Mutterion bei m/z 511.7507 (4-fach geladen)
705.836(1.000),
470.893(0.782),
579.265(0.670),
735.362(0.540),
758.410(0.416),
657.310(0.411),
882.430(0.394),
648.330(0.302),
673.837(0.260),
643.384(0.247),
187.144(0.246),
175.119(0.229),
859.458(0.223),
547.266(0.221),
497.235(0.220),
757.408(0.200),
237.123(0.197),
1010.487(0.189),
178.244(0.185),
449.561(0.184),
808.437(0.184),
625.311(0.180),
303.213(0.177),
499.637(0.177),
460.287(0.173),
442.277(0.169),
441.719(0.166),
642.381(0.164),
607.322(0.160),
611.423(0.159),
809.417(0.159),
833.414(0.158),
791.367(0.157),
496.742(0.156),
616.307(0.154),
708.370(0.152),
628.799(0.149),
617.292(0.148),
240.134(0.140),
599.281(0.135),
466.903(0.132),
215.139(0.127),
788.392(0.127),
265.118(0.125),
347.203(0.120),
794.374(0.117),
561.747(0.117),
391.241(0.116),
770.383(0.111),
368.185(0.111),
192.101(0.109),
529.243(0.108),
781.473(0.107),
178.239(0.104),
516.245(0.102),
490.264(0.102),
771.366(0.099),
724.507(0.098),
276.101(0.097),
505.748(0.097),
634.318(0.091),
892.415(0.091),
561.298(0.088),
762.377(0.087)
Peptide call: QKFETPGVM[Oxidation]QFSSEEKR, 99%
Mods: oxidation on M9
Precursor error: +0.3 ppm
Explained intensity: 58%
Bonds covered: 11 of 16
From protein: 2-oxoglutarate dehydrogenase-like, mitochondrial (OGDHL, Q9ULD0)
Residues: 223-239
Organism: Homo sapiens
Measured neutral mass: 2042.974 Da
Residues whose order the peaks leave open: Q1-T5
Matched peaks: 175.12 is y1, 240.13 is b2-NH3, 276.10 is int. M[Oxidation]Q, 303.21 is y2, 368.19 is y6++, 441.72 is y7++, 470.89 is y12+++, 496.74 is y8-H2O++, 497.24 is y8-NH3++, 505.75 is y8++, 516.25 is b4-NH3, 529.24 is int. PGVM[Oxidation]Q, 547.27 is y9-CH4SO++, 561.30 is y4, 579.27 is y9++, 616.31 is b5-H2O, 617.29 is b5-NH3, 625.31 is y11-CH4SO++, 628.80 is y10++, 634.32 is b5, 648.33 is y5, 657.31 is y11++, 673.84 is y12-CH4SO++, 705.84 is y12++, 735.36 is y6, 770.38 is b7-H2O, 771.37 is b7-NH3, 788.39 is b7, 882.43 is y7, 1010.49 is y8
Probable co-eluting peptide: KLKGAILTTM[Oxidation]LATR/3 at m/z 511.65, with 347.20 is y3, 460.29 is y4, 607.32 is y5, 611.42 is b6, 708.37 is y6, 724.51 is b7, 809.42 is y7

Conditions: The sample was taken from Homo sapiens. The sample: material: post mortem brain cortex. Protein cleavage by trypsin. Precursors were fragmented using HCD; instrument: Orbitrap Fusion Lumos.